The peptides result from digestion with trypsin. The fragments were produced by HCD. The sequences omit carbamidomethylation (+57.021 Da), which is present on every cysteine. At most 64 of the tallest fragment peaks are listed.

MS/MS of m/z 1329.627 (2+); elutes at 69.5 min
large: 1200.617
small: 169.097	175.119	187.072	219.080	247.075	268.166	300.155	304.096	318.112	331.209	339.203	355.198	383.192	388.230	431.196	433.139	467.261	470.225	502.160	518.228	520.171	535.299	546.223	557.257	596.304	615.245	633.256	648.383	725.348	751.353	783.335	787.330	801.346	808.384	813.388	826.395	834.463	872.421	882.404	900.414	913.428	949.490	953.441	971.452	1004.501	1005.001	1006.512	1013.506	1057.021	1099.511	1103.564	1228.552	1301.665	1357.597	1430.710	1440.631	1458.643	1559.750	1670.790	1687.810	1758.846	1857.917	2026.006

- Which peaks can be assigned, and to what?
  internal PA (169.097); y1 (175.119); internal GE (187.072); a2 (219.080); b2 (247.075); internal PAV (268.166); internal GEL (300.155); b3 (304.096); internal MGE (318.112); y3 (331.209); internal PAVA (339.203); internal SPAV (355.198); y4 (388.230); internal MGEL (431.196); b4 (433.139); internal PAVAQ (467.261); a5 (518.228); y5 (535.299); b5 (546.223); internal PAVAQE (596.304); b6-H2O (615.245); b6 (633.256); y6 (648.383); b8-H2O (783.335); b8 (801.346); y7 (834.463); a9 (872.421); b9-H2O (882.404); b9 (900.414); y8 (949.490); b10-H2O (953.441); b10 (971.452); y19-H2O^2 (1004.501); y19-NH3^2 (1005.001); y9 (1006.512); y19^2 (1013.506); y20^2 (1057.021); b11 (1099.511); y10 (1103.564); y11 (1200.617); b12 (1228.552); y12 (1301.665); b13 (1357.597); y13 (1430.710); b14-H2O (1440.631); b14 (1458.643); y14 (1559.750); y15-NH3 (1670.790); y15 (1687.810); y16 (1758.846); y17 (1857.917); y19 (2026.006)

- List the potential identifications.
  DMGELSPAVAQEETPPGDWLFGGVR 0.99

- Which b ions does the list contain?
  b2, b3, b4, b5, b6, b8, b9, b10, b11, b12, b13 and b14.

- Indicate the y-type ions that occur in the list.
  y1, y3, y4, y5, y6, y7, y8, y9, y10, y11, y12, y13, y14, y15, y16, y17, y19 and y20.

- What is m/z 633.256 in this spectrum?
  m/z 633.256, ion b6, the first 6 residues (DMGELS), charge 1+.

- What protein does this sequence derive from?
  Zinc finger protein 746 (ZNF746, Q6NUN9), residues 354 to 378.